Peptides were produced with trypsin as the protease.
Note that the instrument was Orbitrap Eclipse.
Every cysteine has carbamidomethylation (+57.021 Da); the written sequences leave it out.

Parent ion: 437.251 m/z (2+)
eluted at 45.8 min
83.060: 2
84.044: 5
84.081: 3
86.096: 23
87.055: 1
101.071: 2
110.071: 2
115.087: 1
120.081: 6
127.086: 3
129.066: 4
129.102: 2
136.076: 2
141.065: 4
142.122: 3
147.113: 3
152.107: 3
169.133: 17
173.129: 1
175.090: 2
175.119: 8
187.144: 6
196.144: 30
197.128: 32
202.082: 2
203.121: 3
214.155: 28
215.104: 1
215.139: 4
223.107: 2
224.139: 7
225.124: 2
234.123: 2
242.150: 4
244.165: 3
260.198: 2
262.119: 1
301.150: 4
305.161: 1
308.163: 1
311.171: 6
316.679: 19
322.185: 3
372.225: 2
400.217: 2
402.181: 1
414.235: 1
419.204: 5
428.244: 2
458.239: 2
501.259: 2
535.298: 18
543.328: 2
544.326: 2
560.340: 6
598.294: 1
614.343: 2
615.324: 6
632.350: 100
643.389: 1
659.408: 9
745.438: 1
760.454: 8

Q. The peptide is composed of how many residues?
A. The peptide is 7 residues long.

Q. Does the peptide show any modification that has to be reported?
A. The answer is no.

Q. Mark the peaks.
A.
y5+ 632.350
int PV 197.128
a2+ 214.155
imm. L/I 86.096
y5++ 316.679
y4+ 535.298
int PV-CO 169.133
y1+ 175.119
b2-H2O+ 224.139
y5-NH3+ 615.324
int PVN 311.171
imm. F 120.081
y3-NH3+ 419.204
imm. Q-NH3 84.044
b2+ 242.150
y2+ 322.185
b2-NH3+ 225.124
a1+ 101.071
prec-H2O++ 428.244
int PVNF 458.239
int NF-CO 234.123
int NF 262.119
y6+ 745.438
y2-NH3+ 305.161
y5-NH3++ 308.163
imm. N 87.055

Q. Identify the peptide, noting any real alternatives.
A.
1. QLPVNFR - almost certain

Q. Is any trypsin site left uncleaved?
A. Zero missed sites.

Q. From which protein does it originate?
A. Rhoptry neck protein 2 (RON2, B6KV60), residues 200 to 206.

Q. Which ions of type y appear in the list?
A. y1, y2, y4, y5 and y6.

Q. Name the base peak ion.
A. mz=632.350; ion=y5+; description=the last 5 residues (PVNFR), charge 1+